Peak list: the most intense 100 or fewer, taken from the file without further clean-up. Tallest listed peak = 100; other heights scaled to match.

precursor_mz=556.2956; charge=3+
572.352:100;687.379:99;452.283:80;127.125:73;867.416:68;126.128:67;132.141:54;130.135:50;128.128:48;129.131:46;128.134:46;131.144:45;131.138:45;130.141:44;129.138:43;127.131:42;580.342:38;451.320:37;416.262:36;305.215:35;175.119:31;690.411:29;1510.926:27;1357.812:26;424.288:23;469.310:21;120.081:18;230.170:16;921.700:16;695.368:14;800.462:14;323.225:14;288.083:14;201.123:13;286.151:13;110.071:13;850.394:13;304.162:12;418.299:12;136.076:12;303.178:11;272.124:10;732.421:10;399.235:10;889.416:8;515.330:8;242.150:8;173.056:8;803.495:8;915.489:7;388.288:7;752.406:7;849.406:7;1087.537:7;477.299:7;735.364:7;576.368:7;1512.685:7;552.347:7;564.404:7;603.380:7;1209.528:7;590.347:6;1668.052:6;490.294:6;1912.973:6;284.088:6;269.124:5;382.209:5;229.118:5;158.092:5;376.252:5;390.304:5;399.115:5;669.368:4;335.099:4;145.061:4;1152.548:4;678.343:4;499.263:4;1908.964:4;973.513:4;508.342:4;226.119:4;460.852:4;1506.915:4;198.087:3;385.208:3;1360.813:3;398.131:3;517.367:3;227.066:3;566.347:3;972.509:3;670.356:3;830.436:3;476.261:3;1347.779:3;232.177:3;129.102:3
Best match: [+304.2071]-FQN[+0.9840]GDIDGVLQR
How sure: firm
Mods: a TMTpro tag on the N-terminus and deamidation on N3; Precursor mass error: +0.2 ppm; Bonds covered: 11 of 11; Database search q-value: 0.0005; Source protein: Mitochondrial 10-formyltetrahydrofolate dehydrogenase (Aldh1l2, Q8K009); Neutral mass: 1665.865 Da; Stretches of unproven order: none
Identified fragments: [(120.081, "F immonium"), (126.128, "tag reporter"), (127.125, "tag reporter"), (127.131, "tag reporter"), (128.128, "tag reporter"), (128.134, "tag reporter"), (129.131, "tag reporter"), (129.138, "tag reporter"), (130.135, "tag reporter"), (130.141, "tag reporter"), (131.138, "tag reporter"), (131.144, "tag reporter"), (132.141, "tag reporter"), (145.061, "N[+0.9840]G-CO internal"), (158.092, "y1-NH3"), (173.056, "N[+0.9840]G internal"), (175.119, "y1"), (201.123, "DI-CO internal"), (229.118, "DI internal"), (242.150, "LQ internal"), (272.124, "DGV internal"), (286.151, "y2-NH3"), (288.083, "N[+0.9840]GD internal"), (303.178, "y2"), (305.215, "intact tag"), (385.208, "IDGV internal"), (399.235, "y3-NH3"), (416.262, "y3"), (424.288, "a1"), (452.283, "b1"), (515.330, "y4"), (552.347, "a2"), (572.352, "y5"), (580.342, "b2"), (669.368, "y6-H2O"), (670.356, "y6-NH3"), (678.343, "b3-NH3"), (687.379, "y6"), (695.368, "b3"), (735.364, "b4-NH3"), (800.462, "y7"), (849.406, "b5-H2O"), (850.394, "b5-NH3"), (867.416, "b5"), (915.489, "y8"), (972.509, "y9"), (973.513, "y9 iso1"), (1087.537, "y10"), (1152.548, "b8")]

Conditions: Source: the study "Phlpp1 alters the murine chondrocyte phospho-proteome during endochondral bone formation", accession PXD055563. Source species: Mus musculus. Experimental condition: material: chondrocytes; extract: total protein (unenriched); fraction: 08. The proteins were cleaved with trypsin. These spectra were measured on Orbitrap Fusion Lumos.